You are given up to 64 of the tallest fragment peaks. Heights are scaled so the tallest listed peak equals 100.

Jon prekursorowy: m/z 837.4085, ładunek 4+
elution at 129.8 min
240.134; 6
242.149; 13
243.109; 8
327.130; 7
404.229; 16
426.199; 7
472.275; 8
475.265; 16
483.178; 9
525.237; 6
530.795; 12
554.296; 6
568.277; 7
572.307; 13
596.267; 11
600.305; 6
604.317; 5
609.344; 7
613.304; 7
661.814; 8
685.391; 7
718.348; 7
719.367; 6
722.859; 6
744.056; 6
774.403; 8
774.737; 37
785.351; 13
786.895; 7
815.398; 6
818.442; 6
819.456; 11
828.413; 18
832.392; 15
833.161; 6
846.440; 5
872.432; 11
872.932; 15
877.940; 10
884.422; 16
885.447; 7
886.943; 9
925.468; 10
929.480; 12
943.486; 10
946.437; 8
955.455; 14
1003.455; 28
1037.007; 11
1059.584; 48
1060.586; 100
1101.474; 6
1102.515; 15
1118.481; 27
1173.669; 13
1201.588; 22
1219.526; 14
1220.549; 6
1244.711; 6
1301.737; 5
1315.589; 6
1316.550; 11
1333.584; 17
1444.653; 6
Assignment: C(+39.99)LVEKGDVAFVKDQTVIQNTDGNNNEAWAK - medium
Labelled peaks:
mz,ion
1003.455,y9
1118.481,y10
1201.588,b11
828.413,b15-18^2
1333.584,y12
404.229,y3
884.422,b8
475.265,y4
832.392,y7
1102.515,b10
1219.526,y11
955.455,b9
785.351,b7
242.149,internal IQ
1316.550,y12-17
596.267,b5-17
877.940,b16-18^2
943.486,b17^2
886.943,b16^2
946.437,y8
243.109,internal QN
718.348,y6
786.895,b14^2
613.304,b5
722.859,b13^2

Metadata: The study's record names Homo sapiens and Mus musculus. Digestion was done with trypsin. Mass spectrometer used: Q Exactive.